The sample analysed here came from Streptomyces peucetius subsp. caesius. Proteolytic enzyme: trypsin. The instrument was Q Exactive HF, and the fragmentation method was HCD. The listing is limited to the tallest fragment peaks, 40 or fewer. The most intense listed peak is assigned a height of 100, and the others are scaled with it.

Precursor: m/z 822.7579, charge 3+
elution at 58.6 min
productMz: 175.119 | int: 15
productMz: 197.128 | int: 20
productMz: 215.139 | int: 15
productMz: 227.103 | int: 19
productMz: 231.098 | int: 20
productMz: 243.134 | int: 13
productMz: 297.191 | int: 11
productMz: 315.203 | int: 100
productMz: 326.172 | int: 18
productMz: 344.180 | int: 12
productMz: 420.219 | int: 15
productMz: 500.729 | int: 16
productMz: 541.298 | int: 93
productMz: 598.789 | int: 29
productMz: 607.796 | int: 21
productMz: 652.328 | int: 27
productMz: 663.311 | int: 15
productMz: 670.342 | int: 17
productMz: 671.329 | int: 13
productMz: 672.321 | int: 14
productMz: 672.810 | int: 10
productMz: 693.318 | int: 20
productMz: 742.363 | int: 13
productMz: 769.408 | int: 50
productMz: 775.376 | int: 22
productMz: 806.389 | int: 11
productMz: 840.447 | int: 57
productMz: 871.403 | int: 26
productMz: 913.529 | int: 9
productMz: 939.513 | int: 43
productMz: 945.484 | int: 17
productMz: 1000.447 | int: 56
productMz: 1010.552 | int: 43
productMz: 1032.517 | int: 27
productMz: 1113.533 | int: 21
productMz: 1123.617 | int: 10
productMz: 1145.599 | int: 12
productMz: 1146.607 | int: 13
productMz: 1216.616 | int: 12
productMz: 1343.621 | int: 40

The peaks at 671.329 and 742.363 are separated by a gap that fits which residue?
Taking the difference yields 71.034, in agreement with alanine (A), residue mass 71.037.

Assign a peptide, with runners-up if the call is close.
AWRGEAAEEITEIAVAVEPEPAK
Chance of being right: 99%

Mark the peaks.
{"y3": 315.20, "y5": 541.30, "y8": 840.45, "b9": 1000.45, "y7": 769.41, "y10": 1010.55, "y9": 939.51, "b12": 1343.62, "b11-H2O(2+)": 598.79, "y6-H2O": 652.33, "b8": 871.40, "b11(2+)": 607.80, "b10": 1113.53, "internal IT-H2O": 197.13, "internal TE": 231.10, "internal EP": 227.10, "internal VEP": 326.17, "y6": 670.34, "b9(2+)": 500.73, "b12-H2O(2+)": 663.31, "internal IT": 215.14, "b12(2+)": 672.32, "b6": 671.33, "internal EI": 243.13, "b7": 742.36, "internal EIT": 344.18, "y3-H2O": 297.19}

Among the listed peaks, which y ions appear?
y3, y5, y6, y7, y8, y9 and y10.

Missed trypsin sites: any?
1 in total, after R3.